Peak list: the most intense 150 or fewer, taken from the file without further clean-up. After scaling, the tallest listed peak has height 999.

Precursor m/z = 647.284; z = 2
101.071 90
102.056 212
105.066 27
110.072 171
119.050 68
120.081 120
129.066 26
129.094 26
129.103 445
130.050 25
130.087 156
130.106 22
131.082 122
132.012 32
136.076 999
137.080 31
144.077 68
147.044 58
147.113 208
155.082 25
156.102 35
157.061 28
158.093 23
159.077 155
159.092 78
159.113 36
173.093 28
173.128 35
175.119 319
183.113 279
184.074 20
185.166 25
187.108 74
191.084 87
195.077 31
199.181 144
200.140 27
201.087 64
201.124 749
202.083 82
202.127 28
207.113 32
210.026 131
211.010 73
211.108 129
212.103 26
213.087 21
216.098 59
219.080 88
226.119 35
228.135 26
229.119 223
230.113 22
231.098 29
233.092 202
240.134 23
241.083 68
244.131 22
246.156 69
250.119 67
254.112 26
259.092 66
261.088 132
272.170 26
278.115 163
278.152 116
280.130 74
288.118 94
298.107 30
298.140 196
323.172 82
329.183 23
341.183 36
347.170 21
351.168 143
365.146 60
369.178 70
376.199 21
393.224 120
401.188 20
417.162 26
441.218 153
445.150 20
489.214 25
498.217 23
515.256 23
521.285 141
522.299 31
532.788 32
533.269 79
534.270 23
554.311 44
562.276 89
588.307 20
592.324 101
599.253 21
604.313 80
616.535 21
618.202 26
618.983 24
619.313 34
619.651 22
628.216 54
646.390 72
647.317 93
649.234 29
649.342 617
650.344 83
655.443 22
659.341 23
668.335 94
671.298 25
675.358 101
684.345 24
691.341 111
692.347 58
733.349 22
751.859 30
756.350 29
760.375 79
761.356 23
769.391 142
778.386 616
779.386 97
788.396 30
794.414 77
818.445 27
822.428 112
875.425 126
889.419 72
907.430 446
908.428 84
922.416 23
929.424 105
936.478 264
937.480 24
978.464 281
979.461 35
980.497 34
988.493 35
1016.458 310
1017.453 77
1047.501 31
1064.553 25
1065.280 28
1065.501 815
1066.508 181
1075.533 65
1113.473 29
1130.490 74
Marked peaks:
  147.11 y1+
  278.15 y2+
  441.22 y3+
  554.31 y4+
  668.34 y5+
  769.39 y6+
  929.42 y7+
  1016.46 y8+
  1130.49 y9+
  278.12 b2+
  365.15 b3+
  129.10 y1-H2O+
  130.09 y1-NH3+
  376.20 y6-H2O++
  1113.47 y9-NH3+
  261.09 b2-NH3+
  250.12 a2+
  329.18 internal TNI
  489.21 internal C[+57.0215]TNI
  136.08 Imm-Y
  130.11 y1-H2O+ M+1
  137.08 Imm-Y M+1
  1017.45 y8+ M+1
Suggested sequence: YNSC[+57.0215]TNIYMK (99%)
Modified residues: carbamidomethylation on C4
Chemical formula: C55H84N14O18S2
Source protein: Aminopeptidase N (M1AAP, O96935)
Protein positions: 765-774
Taxon: Plasmodium falciparum
Neutral mass: 1292.553 Da
Order not fixed by the main ion series: none

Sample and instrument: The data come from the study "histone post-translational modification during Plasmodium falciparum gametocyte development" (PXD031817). Taxonomy: Plasmodium falciparum 3D7. Sample conditions: strain: 3D7; material: gametocytes; extract: acid-extracted histones, in-gel digest. The enzyme used for digestion was trypsin. The instrument used was Q Exactive Plus.